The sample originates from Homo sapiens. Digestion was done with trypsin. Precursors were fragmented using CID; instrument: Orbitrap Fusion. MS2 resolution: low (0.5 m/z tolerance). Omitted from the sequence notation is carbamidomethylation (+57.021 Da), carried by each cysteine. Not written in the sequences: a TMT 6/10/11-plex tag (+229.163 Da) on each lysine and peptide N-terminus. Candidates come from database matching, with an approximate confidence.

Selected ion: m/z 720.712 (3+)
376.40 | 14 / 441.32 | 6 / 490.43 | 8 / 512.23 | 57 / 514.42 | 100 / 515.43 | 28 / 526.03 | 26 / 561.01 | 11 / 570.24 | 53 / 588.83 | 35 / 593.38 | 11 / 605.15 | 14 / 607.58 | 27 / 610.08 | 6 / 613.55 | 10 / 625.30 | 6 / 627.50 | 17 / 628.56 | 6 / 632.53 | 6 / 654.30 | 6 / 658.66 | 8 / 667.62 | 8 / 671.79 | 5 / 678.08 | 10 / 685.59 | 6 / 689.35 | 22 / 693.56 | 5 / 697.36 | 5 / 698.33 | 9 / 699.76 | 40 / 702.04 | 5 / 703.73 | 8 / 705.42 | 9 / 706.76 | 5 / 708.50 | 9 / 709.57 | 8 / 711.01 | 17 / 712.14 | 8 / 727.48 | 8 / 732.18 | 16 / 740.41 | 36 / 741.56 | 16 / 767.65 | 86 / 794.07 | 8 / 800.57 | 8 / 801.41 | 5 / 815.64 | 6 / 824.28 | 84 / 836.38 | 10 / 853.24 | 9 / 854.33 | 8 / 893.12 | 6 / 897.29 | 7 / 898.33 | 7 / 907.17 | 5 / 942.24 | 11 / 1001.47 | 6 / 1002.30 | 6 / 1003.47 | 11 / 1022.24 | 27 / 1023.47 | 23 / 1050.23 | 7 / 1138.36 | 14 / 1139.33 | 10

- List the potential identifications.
  TYVM[+15.9949]PNAPVDEAIPLER
Estimated probability: 0.99

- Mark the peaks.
  514.42 y4+ | 627.50 y5+ | 698.33 y6+ | 570.24 y10++ | 605.15 y11++ | 711.01 y13++ | 593.38 b3+ | 740.41 b4+ | 610.08 b9++ | 667.62 b10++ | 732.18 b11++ | 767.65 b12++ | 824.28 b13++ | 515.43 y4+ M+1 | 628.56 y5+ M+1 | 741.56 b4+ M+1

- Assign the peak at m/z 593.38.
  What appears at m/z 593.38 is b3+, namely the first 3 residues (TYV), charge 1+.

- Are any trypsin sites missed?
  Count: 0.

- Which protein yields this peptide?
  Endonuclease G, mitochondrial (ENDOG, Q14249), residues 246 to 262.